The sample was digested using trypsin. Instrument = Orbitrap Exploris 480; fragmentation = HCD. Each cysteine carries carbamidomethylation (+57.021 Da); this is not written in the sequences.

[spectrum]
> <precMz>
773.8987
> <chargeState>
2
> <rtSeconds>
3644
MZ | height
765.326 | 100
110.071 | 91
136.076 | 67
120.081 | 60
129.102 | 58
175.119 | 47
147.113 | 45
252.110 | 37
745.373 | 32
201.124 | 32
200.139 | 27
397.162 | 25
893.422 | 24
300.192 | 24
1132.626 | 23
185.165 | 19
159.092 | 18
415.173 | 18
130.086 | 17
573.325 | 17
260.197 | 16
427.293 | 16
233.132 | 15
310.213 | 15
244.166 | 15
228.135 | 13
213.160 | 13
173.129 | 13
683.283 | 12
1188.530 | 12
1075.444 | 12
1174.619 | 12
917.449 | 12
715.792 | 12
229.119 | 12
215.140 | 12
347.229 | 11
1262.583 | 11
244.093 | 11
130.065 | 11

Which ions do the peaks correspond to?
| m/z | ion |
|---|---|
| 110.07 | imm H |
| 136.08 | imm Y |
| 129.10 | y1-H2O |
| 147.11 | y1 |
| 252.11 | b2 |
| 397.16 | b3-H2O |
| 1132.63 | y10 |
| 415.17 | b3 |
| 130.09 | y1-NH3 |
| 260.20 | y2 |
| 1188.53 | b10 |
| 1075.44 | b9 |

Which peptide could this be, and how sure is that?
- HNYPYDIDGLVIK (confidence 0.99)

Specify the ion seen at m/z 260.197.
m/z 260.197 represents y2, namely the last 2 residues (IK), charge 1+.